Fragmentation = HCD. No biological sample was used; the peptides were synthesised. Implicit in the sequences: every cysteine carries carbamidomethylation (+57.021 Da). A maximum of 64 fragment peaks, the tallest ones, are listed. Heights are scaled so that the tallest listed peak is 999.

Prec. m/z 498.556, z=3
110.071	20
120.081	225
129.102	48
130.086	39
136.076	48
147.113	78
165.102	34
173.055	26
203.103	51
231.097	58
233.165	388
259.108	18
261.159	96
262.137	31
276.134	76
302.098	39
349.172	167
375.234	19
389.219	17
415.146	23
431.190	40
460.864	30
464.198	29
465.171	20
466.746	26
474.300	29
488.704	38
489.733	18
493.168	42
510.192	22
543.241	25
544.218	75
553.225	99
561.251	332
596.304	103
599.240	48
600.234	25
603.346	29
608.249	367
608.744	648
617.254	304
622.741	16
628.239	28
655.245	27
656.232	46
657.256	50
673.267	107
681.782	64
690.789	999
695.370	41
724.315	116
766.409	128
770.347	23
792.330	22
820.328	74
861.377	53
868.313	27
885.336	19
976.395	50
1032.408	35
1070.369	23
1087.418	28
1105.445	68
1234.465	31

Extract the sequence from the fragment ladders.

The precursor is at m/z 498.556, its charge is 3+, and its neutral mass is 1492.646 Da.

y ladder as read from the C-terminus, with water plus a proton (19.018) as the base:
y1 147.113: +128.095 = K
y2 262.137: +115.024 = D
y3 349.172: +87.035 = S
y4 464.198: +115.026 = D
y5 561.251: +97.053 = P
y6 724.315: +163.064 = Y
y7 861.377: +137.062 = H
y8 976.395: +115.018 = D
y9 1105.445: +129.050 = E
From: last y ion; to: whole peptide (MH+); difference: 388.21 = residues not identified by this step

The b series is read from the N-terminus and starts from a proton (1.007):
b2 261.159: +260.152 = a gap, perhaps F + L/I
b3 389.219: +128.060 = Q
b 770.347: +381.128 = residues not identified by this step

These steps get as far as (260.152 Da)QEDHYPDSDK, leaving the gaps open.

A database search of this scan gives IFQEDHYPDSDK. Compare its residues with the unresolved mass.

Gap 260.152 -> IF (260.152)
Calculated mass 1492.647 Da; observed 1492.646 Da.

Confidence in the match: 0.99
Ion assignments: y1 +K (147.113), y2 +D (262.137), y3 +S (349.172), y4 +D (464.198), y5 +P (561.251), y6 +Y (724.315), y7 +H (861.377), y7++ (431.190), y8 +D (976.395), y8++ (488.704), y9 +E (1105.445), y9++ (553.225), y10++ +Q (617.254), y11++ +F (690.789), y11+++ (460.864), b2 +IF (261.159), b3 +Q (389.219), b6 +EDH (770.347), y1-H2O (129.102), y1-NH3 (130.086), y5-H2O (543.241), y10-NH3++ (608.744), y11-H2O++ (681.782), b10-NH3++ (608.249), a2 (233.165), internal FQ (276.134), internal PDSD (415.146), internal QEDH (510.192), H immonium (110.071), F immonium (120.081), Y immonium (136.076)